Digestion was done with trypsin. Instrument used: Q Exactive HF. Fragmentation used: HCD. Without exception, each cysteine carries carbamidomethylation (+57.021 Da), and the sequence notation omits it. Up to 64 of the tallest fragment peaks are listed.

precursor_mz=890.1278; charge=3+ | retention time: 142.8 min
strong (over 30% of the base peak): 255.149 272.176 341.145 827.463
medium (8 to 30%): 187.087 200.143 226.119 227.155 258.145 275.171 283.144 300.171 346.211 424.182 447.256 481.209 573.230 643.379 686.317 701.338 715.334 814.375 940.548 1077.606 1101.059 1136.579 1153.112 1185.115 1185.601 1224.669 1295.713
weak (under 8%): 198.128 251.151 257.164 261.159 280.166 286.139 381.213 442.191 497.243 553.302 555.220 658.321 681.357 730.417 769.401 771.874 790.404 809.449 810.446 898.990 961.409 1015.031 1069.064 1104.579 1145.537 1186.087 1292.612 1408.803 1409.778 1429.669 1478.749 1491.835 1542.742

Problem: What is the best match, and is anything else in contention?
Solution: WLPAGDTMLQM[Oxidation]IAFHLPSPVTAQK (confidence 90%) / WLPAGDTM[Oxidation]LQMIAFHLPSPVTAQK (confidence 10%)

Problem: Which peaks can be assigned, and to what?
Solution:
226.119	internal PAG
251.151	internal HL
258.145	y2-NH3
272.176	a2
275.171	y2
300.171	b2
341.145	internal PAGD
346.211	y3
381.213	internal PSPV
442.191	internal PAGDT
447.256	y4
553.302	internal PSPVTA
643.379	y6
730.417	y7
790.404	y22³⁺
809.449	y8-H2O
827.463	y8
898.990	y16²⁺
940.548	y9
1015.031	y18²⁺
1069.064	y20-CH4SO²⁺
1077.606	y10
1101.059	y20²⁺
1104.579	y21-CH4SO²⁺
1136.579	y21²⁺
1153.112	y22-CH4SO²⁺
1185.115	y22²⁺
1224.669	y11
1295.713	y12
1408.803	y13
1491.835	y14-CH4SO